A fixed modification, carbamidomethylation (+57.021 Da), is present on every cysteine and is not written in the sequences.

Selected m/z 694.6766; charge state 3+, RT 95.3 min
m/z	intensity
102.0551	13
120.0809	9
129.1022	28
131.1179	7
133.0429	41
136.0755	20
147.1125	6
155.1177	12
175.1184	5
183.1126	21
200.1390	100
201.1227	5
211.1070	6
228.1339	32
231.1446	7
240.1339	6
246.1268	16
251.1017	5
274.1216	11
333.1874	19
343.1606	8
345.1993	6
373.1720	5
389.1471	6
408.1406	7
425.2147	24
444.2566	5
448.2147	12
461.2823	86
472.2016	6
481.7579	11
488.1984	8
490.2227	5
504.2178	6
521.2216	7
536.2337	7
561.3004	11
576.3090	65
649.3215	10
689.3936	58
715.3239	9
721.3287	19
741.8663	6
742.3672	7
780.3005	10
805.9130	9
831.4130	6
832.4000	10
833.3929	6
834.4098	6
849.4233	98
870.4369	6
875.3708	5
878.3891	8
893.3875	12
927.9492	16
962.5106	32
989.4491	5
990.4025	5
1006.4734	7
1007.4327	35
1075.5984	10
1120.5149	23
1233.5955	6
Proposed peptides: {"NLN(deam)EKDYELLCLDGTRK": "99%"}
Modifications: deamidation on N3
Formula: C88H144N24O32S
Monoisotopic mass: 2081.0099 Da
Precursor error: -0.9 ppm
Precursor neutral mass: 2081.008 Da
Annotation: 102.0551 [imm E], 129.1022 [y1-H2O], 133.0429 [imm C(cam)], 136.0755 [imm Y], 147.1125 [y1], 200.1390 [a2], 211.1070 [b2-NH3], 228.1339 [b2], 231.1446 [y4²⁺], 246.1268 [internal LC-CO], 274.1216 [internal LC], 343.1606 [b3], 345.1993 [y6²⁺], 373.1720 [internal N(deam)EK], 389.1471 [internal CLD], 408.1406 [internal DYE], 425.2147 [y7²⁺], 444.2566 [y4-NH3], 461.2823 [y4], 472.2016 [b4], 481.7579 [y8²⁺], 488.1984 [internal N(deam)EKD], 504.2178 [b8²⁺], 521.2216 [internal DYEL], 536.2337 [internal EKDY], 576.3090 [y5], 689.3936 [y6], 715.3239 [b6], 741.8663 [y12²⁺], 742.3672 [y12²⁺ isotope], 805.9130 [y13²⁺], 831.4130 [y7-H2O], 832.4000 [y7-NH3], 849.4233 [y7], 870.4369 [y14²⁺], 878.3891 [b7], 927.9492 [y15²⁺], 962.5106 [y8], 990.4025 [b8-NH3], 1007.4327 [b8], 1075.5984 [y9], 1120.5149 [b9], 1233.5955 [b10]

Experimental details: The sample was prepared from Homo sapiens. Digestion was done with trypsin. Note that fragmentation was by HCD.